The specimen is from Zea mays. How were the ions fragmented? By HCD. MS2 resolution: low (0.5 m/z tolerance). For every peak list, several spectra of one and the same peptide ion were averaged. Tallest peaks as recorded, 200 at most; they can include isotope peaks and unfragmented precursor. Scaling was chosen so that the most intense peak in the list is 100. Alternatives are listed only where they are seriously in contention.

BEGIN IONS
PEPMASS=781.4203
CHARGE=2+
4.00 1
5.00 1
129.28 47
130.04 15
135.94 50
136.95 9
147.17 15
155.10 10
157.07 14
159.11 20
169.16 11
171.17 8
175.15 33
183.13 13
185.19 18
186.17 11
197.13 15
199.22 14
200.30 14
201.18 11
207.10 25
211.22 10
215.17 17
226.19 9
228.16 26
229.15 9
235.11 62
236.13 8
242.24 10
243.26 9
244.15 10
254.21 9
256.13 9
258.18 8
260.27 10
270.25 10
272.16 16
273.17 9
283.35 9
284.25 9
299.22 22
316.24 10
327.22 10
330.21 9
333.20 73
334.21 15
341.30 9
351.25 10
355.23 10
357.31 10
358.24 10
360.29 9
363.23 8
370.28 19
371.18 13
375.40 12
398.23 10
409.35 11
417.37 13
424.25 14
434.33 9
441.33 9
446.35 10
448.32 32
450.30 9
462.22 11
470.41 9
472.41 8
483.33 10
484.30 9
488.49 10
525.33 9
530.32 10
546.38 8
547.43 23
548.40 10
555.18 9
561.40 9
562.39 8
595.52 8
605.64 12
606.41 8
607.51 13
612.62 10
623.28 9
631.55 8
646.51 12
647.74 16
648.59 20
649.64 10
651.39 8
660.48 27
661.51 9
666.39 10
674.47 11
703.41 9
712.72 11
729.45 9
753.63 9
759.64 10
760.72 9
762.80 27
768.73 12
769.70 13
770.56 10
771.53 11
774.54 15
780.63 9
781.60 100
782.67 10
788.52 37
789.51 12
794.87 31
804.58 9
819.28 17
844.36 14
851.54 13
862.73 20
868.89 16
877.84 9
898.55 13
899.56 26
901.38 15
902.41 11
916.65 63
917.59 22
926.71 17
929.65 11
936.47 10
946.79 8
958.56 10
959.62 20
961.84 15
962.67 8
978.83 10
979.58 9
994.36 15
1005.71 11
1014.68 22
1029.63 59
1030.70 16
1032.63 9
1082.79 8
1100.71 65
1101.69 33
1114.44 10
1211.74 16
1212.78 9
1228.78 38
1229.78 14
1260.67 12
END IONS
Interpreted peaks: y1 +R (175.15), y3 +GT (333.20), y4 +D (448.32), y5 +V (547.43), y6 +L (660.48), y7 +Q (788.52), y8 +Q (916.65), y9 +L (1029.63), y10 +A (1100.71), y11 +Q (1228.78), b2 +YA (235.11), b6 (646.51), b7 +Q (774.54), y5-NH3 (530.32), y7-NH3 (771.53), y8-H2O (898.55), y8-NH3 (899.56), a2 (207.10), a4 (434.33), b3-H2O or y3-NH3 (316.24), b11-H2O or y11-NH3 (1211.74), y5 iso1 (548.40), y6 iso1 (661.51), y7 iso1 (789.51), y8 iso1 (917.59), y9 iso1 (1030.70), y10 iso1 (1101.69)
Match: YAVQALQQLVDGTR [very high]
Modifications: none | Formula: C68H112N20O22 | Theoretical neutral mass: 1560.8260 Da | Explained intensity: 32% | Bonds covered: 11 of 13